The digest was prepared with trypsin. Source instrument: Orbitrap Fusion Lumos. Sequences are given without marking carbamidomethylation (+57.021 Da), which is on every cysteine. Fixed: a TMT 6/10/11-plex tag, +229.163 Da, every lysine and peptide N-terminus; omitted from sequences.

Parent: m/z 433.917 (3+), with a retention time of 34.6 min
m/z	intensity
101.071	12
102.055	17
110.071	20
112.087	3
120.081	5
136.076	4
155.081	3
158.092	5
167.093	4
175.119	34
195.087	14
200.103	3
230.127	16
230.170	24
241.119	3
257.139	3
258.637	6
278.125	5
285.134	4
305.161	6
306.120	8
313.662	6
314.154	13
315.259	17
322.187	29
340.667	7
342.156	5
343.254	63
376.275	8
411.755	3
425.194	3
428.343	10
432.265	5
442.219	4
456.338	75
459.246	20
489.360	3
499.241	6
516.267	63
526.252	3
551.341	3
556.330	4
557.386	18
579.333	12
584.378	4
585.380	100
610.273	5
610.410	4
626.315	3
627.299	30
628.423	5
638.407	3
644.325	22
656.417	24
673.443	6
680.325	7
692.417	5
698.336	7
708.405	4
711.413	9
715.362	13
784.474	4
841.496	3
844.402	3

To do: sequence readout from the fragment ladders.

With a charge of 3+, the precursor at m/z 433.917 amounts to 1298.729 Da as a neutral molecule.

y series, reading in from the C-terminus, initial value water plus a proton (19.018):
y1 175.119: +156.101 = R
y2 322.187: +147.068 = F
y3 459.246: +137.059 = H
y4 516.267: +57.021 = G
y5 644.325: +128.058 = Q
y6 715.362: +71.037 = A
y7 844.402: +129.040 = E
Gap from the last y ion to MH+: 455.33 = perhaps L/I + L/I, after taking off the terminal +229.16

With a proton (1.007) as the starting point, the b ladder from the N-terminus reads:
b1 343.254: +342.247 = L/I with the terminal +229.16
b2 456.338: +113.084 = L/I
b3 585.380: +129.042 = E
b4 656.417: +71.037 = A
b5 784.474: +128.057 = Q
b6 841.496: +57.022 = G
Beyond the last b ion, up to the whole peptide (MH+, less water): 440.23 = residues not identified by this step

The matched sequence, LLEAQGHFR, has a theoretical mass of 1298.730 Da. The masses do not tell L from I, so that choice is not read from the ladders.

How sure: 99%
Peak identities: 101.071 -> Imm-Q | 102.055 -> Imm-E | 110.071 -> Imm-H | 112.087 -> Imm-R-NH3 | 120.081 -> Imm-F | 158.092 -> y1-NH3 | 167.093 -> int(GH-CO) | 175.119 -> y1 | 195.087 -> int(GH) | 200.103 -> int(AQ) | 230.127 -> y3^2+ | 230.170 -> whole tag | 257.139 -> int(HF-CO) | 258.637 -> y4^2+ | 285.134 -> int(HF) | 305.161 -> y2-NH3 | 314.154 -> y5-NH3^2+ | 315.259 -> a1 | 322.187 -> y2 | 342.156 -> int(GHF) | 343.254 -> b1 | 428.343 -> a2 | 442.219 -> y3-NH3 | 456.338 -> b2 | 459.246 -> y3 | 499.241 -> y4-NH3 | 516.267 -> y4 | 557.386 -> a3 | 585.380 -> b3 | 627.299 -> y5-NH3 | 628.423 -> a4 | 638.407 -> b4-H2O | 644.325 -> y5 | 656.417 -> b4 | 698.336 -> y6-NH3 | 715.362 -> y6 | 784.474 -> b5 | 841.496 -> b6 | 844.402 -> y7